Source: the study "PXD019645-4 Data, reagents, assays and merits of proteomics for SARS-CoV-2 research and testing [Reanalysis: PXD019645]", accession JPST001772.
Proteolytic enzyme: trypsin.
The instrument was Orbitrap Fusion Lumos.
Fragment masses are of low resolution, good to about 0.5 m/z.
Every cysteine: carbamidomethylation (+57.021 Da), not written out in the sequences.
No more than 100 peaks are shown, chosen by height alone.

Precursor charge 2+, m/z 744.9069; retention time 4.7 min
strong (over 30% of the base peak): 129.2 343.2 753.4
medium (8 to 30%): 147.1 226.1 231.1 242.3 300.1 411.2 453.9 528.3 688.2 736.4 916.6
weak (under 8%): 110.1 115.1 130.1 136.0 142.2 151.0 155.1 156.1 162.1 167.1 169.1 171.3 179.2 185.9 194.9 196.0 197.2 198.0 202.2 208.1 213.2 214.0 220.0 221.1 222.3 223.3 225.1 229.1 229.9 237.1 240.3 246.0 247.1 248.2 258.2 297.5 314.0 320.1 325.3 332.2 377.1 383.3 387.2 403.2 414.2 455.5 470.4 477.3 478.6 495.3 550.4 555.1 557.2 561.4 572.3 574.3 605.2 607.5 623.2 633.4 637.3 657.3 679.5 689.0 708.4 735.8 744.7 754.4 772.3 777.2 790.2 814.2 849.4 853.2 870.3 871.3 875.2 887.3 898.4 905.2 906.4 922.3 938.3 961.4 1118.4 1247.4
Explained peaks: 147.1 y(1) +K; 528.3 y(5); 753.4 y(7) +PQ; 916.6 y(8) +Y; 688.2 y(12)++; 242.3 b(2) +IK; 129.2 y(1)-H2O; 225.1 b(2)-NH3; 708.4 a(6); 343.2 y(3) or b(3); 754.4 y(7) isotope
Peptide matches:
- IKTETYPQGQPVK, 99%
PTMs: none
Calculated monoisotopic mass: 1487.7984 Da
Precursor error: +0.6 ppm
Matched intensity: 49%
Bonds covered: 6 of 12
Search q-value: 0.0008